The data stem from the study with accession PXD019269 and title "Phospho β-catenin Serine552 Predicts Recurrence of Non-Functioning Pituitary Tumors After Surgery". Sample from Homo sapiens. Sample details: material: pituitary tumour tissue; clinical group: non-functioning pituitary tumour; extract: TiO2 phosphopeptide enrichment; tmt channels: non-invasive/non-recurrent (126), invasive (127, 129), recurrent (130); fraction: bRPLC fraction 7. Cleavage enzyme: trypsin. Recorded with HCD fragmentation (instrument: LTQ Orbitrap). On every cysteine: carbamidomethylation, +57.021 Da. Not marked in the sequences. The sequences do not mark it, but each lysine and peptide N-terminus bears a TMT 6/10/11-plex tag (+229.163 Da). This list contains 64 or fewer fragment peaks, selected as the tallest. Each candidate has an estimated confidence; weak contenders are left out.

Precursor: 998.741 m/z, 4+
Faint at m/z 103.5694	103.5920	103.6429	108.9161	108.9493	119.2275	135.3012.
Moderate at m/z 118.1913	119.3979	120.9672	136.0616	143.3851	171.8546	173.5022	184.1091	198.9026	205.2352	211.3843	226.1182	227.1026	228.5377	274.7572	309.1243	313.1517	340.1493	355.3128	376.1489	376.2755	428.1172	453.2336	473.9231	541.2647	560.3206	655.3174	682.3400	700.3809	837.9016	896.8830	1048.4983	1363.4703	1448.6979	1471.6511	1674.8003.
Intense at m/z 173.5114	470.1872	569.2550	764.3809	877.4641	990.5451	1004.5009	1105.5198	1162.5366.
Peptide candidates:
1. ASATGM(+15.99)IIM(+15.99)DGVEVPEENVLPGASSLGGPFGCLNNAR - 60%
2. other - 40%
Neutral mass: 3990.935 Da
Explained peaks: 226.1182 is int PGA, 313.1517 is int PGAS, 470.1872 is int PEEN, 560.3206 is b4, 569.2550 is int PEENV, 682.3400 is int PEENVL, 700.3809 is b6-CH4SO, 764.3809 is b6, 837.9016 is y17²⁺, 877.4641 is b7, 990.5451 is b8, 1048.4983 is y9, 1105.5198 is y10, 1162.5366 is y11, 1674.8003 is y17